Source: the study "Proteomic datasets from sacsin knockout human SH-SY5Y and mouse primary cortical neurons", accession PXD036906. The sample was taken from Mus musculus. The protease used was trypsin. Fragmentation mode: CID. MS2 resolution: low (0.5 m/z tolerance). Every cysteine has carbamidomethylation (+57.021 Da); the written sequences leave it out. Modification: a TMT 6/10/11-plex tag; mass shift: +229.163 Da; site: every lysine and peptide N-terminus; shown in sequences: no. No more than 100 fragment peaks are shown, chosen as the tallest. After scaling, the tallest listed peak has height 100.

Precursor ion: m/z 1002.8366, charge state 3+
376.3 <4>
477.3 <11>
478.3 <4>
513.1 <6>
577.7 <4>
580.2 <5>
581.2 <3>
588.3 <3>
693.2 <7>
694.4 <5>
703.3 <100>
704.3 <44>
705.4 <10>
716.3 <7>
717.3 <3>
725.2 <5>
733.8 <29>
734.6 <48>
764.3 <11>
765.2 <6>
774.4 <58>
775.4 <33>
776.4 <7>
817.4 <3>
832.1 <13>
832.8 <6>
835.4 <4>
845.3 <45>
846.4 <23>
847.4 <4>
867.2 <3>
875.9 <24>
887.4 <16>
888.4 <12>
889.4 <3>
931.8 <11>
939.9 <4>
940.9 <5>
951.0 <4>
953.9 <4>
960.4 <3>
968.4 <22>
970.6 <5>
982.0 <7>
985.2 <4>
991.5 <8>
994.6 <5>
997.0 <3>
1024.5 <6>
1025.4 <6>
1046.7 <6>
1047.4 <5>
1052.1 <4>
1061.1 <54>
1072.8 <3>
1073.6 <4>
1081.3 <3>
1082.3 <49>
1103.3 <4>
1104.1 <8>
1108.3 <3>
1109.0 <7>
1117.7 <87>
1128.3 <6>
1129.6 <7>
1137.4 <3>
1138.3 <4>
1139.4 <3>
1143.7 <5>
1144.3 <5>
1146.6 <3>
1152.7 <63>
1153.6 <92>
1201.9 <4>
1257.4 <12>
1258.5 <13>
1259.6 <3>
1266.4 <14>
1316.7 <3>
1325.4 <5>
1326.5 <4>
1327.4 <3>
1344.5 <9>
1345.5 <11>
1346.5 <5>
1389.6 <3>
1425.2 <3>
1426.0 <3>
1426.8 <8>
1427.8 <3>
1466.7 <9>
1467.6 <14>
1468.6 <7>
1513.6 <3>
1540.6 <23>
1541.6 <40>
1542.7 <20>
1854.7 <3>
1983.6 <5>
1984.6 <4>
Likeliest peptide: ETQQEPGEESPVPSEEHLAPETK
Reliability: near certain, 99%
Modifications: only the fixed ones
Calculated mass: 3005.4871 Da
Intensity explained: 48%
Bond coverage: 12 of 22
Taxon: Mus musculus
Measured neutral mass: 3005.488 Da
Fragment assignments:
376.3  y1+
477.3  y2+
478.3  y2+ iso1
703.3  y4+
704.3  y4+ iso1
716.3  b4+
717.3  b4+ iso1
733.8  y11++
764.3  y19+++
774.4  y5+
775.4  y5+ iso1
832.1  y13++
845.3  b5+
846.4  b5+ iso1
875.9  y14++
887.4  y6+
939.9  y15++
1152.7  b19++
1153.6  y8+
1257.4  b9+
1344.5  b10+
1466.7  y11+
1540.6  b12+